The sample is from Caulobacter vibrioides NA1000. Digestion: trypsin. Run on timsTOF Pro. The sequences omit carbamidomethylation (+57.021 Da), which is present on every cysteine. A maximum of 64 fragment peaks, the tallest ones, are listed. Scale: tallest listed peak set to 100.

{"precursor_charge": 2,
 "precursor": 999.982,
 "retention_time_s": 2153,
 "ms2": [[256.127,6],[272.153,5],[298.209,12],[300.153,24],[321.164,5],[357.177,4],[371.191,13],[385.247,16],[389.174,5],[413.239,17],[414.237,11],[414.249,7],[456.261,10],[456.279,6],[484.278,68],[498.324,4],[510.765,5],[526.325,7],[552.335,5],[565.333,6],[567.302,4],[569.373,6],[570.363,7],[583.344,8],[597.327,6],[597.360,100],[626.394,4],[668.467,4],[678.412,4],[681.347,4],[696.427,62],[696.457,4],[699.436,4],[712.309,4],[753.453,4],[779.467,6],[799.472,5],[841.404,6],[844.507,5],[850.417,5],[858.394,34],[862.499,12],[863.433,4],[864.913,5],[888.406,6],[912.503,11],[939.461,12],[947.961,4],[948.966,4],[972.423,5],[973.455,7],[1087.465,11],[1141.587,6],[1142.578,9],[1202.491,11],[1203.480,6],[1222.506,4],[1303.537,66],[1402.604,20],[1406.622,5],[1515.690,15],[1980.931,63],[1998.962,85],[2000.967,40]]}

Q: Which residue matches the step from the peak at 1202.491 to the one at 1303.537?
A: The gap amounts to 101.046; the matching residue is threonine (T) at residue mass 101.048.

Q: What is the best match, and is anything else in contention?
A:
- LADIAIVTDDNPRSEDPAS | firm

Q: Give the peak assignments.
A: 597.360 = b6, 1998.962 = precursor, 484.278 = b5, 1303.537 = y12, 696.427 = b7, 858.394 = y8, 300.153 = b3, 1402.604 = y13, 413.239 = b4, 385.247 = a4, 1515.690 = y14, 371.191 = int ADIA, 1087.465 = y10, 912.503 = b9, 1202.491 = y11, 256.127 = y3-H2O, 1141.587 = b11, 841.404 = y16-H2O 2+, 779.467 = b8-H2O, 456.279 = a5, 850.417 = y16 2+, 972.423 = y9, 678.412 = b7-H2O

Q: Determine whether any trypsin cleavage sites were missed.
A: Number missed: 1, directly after R13.

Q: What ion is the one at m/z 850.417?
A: Ion: y16 2+. m/z: 850.417. Corresponds to the last 16 residues (IAIVTDDNPRSEDPAS), charge 2+.

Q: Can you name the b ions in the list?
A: b3, b4, b5, b6, b7, b9 and b11.